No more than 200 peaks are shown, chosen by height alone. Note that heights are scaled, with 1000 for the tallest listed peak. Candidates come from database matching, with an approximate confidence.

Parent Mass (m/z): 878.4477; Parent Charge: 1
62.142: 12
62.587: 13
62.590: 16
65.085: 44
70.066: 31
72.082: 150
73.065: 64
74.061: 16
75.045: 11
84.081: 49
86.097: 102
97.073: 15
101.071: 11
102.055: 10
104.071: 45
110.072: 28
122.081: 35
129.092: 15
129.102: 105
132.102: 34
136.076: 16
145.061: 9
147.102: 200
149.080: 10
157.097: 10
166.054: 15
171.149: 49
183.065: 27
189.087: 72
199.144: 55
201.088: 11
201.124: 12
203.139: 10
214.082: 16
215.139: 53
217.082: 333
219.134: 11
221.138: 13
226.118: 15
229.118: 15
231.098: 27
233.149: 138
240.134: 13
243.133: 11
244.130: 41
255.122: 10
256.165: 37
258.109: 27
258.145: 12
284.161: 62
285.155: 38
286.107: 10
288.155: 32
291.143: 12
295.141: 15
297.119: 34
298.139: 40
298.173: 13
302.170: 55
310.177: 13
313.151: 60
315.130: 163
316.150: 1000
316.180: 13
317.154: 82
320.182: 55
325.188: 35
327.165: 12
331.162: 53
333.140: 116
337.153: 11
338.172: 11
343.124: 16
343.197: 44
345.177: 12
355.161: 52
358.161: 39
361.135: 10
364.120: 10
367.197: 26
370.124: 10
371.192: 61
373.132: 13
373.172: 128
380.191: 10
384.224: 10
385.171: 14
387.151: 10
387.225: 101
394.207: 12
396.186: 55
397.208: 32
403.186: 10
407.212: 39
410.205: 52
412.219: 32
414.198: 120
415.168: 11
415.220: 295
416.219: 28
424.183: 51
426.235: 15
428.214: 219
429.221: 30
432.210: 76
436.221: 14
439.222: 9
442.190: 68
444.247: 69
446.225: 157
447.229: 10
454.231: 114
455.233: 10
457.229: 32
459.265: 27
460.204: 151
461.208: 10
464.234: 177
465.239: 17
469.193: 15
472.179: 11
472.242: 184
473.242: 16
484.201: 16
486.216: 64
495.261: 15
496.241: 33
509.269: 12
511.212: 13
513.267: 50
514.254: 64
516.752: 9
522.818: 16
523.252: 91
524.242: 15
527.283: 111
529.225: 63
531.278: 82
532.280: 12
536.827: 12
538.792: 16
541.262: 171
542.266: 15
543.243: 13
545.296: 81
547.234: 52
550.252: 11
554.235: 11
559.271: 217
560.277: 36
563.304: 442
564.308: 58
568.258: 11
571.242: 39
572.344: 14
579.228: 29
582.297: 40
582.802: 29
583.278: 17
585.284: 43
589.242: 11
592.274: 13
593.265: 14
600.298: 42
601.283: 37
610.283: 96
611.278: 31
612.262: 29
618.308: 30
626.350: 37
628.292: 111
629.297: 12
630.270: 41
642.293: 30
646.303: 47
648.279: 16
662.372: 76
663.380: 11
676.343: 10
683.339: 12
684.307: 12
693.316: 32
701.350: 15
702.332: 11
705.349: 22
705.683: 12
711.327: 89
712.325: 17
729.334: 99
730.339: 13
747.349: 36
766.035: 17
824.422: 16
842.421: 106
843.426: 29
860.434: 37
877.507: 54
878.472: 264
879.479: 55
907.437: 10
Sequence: SEVVGSSTL (0.99)
Modified residues: none; Elemental formula: C36H63N9O16; Theoretical neutral mass: 877.4393 Da; Precursor mass error: +1.3 ppm; Share of listed intensity explained: 53%; Cleavages seen: 7 of 8; From protein: Cyclic AMP-responsive element-binding protein 5 (CREB5, Q02930); Position in protein: 486-494; Taxon: Homo sapiens; Observed mass: 877.440 Da; Residues the ladder does not order: S1-E2
Annotation:
V immonium	72.082
T immonium	74.061
L/I immonium	86.097
E immonium	102.055
int(VG-CO)	129.102
y1	132.102
int(GS)	145.061
int(VG)	157.097
int(VV-CO)	171.149
a2	189.087
int(VV)	199.144
int(EV-CO)	201.124
y2-H2O	215.139
b2	217.082
int(VGS-H2O)	226.118
int(EV)	229.118
y2	233.149
int(VGS)	244.130
int(VVG)	256.165
a3	288.155
y3-H2O	302.170
b3	316.150
b3+i	317.154
y3	320.182
int(VGSS)	331.162
int(GSST)	333.140
int(VVGS)	343.197
a4	387.225
b4-H2O	397.208
y4	407.212
b4	415.220
b4+i	416.219
a5	444.247
y5-H2O	446.225
y5-H2O+i	447.229
b5-H2O	454.231
b5-H2O+i	455.233
y5	464.234
y5+i	465.239
b5	472.242
b5+i	473.242
a6	531.278
a6+i	532.280
b6-H2O	541.262
b6-H2O+i	542.266
y6-H2O	545.296
b6	559.271
b6+i	560.277
y6	563.304
y6+i	564.308
a7	618.308
b7-H2O	628.292
b7-H2O+i	629.297
b7	646.303
y7	662.372
y7+i	663.380
b8-H2O	729.334
b8-H2O+i	730.339
b8	747.349
parent-H2O	860.434

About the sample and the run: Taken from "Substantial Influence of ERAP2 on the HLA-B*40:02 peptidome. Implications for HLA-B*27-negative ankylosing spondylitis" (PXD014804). The sample derives from Homo sapiens. Sample conditions: strain: HMy2.C1R transfected with HLA-B*40:02; material: B lymphoblastoid cells; extract: HLA class I-bound peptides (W6/32 immunoaffinity, acid elution). No enzymatic digestion preceded the measurement of these peptides. Setup: Q Exactive, HCD.